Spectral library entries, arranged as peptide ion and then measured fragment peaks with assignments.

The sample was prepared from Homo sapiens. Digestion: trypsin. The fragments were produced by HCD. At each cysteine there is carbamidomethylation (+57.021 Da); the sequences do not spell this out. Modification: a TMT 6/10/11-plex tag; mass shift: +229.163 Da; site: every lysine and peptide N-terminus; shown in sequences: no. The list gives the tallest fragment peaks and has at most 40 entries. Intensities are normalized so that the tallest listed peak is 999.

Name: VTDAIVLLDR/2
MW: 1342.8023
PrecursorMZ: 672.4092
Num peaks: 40
112.087 77 imm(R-NH3)
116.071 79
158.092 102 y1-NH3
175.119 999 y1
188.160 64
213.160 50 int. IV
230.170 652 whole tag
248.181 45
273.119 118 y2-NH3
284.197 53 int. AIV
288.119 74 int. TDA
290.146 62 y2
301.244 221 a1
329.239 216 b1
386.204 70 y3-NH3
401.203 58 int. TDAI
403.230 63 y3
430.286 57 b2
499.287 47 y4-NH3
500.272 56
516.314 51 y4
545.314 396 b3
615.385 66 y5
616.351 473 b4
650.395 48
701.441 83 a5
728.467 42 y6
729.435 636 b5
799.504 506 y7
828.503 446 b6
914.531 96 y8
941.588 147 b7
1015.579 334 y9
1114.647 120
1168.669 55
1169.683 122
1171.665 41
1185.684 159
1186.684 505
1188.694 233
Certainty: confident